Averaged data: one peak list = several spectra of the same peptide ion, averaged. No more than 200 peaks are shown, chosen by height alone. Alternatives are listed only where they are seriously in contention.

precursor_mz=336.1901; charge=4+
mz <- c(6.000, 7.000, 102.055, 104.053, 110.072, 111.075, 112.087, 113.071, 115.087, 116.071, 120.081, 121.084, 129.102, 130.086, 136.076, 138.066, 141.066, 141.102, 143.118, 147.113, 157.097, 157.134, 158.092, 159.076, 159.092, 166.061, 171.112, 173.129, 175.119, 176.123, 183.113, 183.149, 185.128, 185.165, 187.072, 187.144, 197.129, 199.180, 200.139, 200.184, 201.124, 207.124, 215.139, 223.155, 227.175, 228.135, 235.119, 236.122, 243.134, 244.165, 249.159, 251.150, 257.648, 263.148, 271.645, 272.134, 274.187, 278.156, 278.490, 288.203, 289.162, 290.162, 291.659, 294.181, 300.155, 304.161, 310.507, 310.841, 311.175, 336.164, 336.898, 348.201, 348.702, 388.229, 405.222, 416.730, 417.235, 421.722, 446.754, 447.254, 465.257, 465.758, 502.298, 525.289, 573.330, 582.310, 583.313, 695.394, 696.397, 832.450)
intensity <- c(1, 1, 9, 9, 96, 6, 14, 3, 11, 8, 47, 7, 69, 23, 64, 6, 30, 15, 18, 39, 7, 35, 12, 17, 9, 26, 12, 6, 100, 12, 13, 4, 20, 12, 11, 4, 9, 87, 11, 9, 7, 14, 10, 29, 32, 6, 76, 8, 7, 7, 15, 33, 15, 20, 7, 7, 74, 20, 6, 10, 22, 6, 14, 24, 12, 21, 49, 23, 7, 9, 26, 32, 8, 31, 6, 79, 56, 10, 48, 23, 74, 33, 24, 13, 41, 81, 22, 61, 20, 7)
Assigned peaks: [(175.119, "y1"), (289.162, "y2"), (388.229, "y3"), (525.289, "y4"), (263.148, "y4^2+"), (582.310, "y5"), (291.659, "y5^2+"), (695.394, "y6"), (348.201, "y6^2+"), (832.450, "y7"), (416.730, "y7^2+"), (278.156, "y7^3+"), (465.257, "y8^2+"), (310.507, "y8^3+"), (227.175, "b2"), (158.092, "y1-NH3"), (272.134, "y2-NH3"), (199.180, "a2"), (143.118, "internal LG-CO"), (157.134, "internal LA-CO"), (159.076, "internal AD-CO"), (171.112, "internal LG"), (185.128, "internal LA"), (187.072, "internal AD"), (207.124, "internal PH-CO"), (223.155, "internal HL-CO"), (235.119, "internal PH"), (251.150, "internal HL"), (300.155, "internal LAD"), (405.222, "internal PHLG"), (110.072, "immonium H"), (112.087, "immonium R-NH3"), (111.075, "immonium H M+1"), (176.123, "y1 M+1"), (200.184, "a2 M+1"), (236.122, "internal PH M+1"), (278.490, "y7^3+ M+1"), (290.162, "y2 M+1"), (310.841, "y8^3+ M+1"), (311.175, "y8^3+ M+2"), (348.702, "y6^2+ M+1"), (417.235, "y7^2+ M+1"), (465.758, "y8^2+ M+1"), (583.313, "y5 M+1"), (696.397, "y6 M+1")]
Leading candidate: LLADPHLGHVNR (0.99)
Modifications: none
Elemental formula: C59H96N20O16
Species: Escherichia coli
Order not shown by the fragments: A3-D4

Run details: Sample source (organism): Escherichia coli. Tandem mass spectra were obtained by HCD.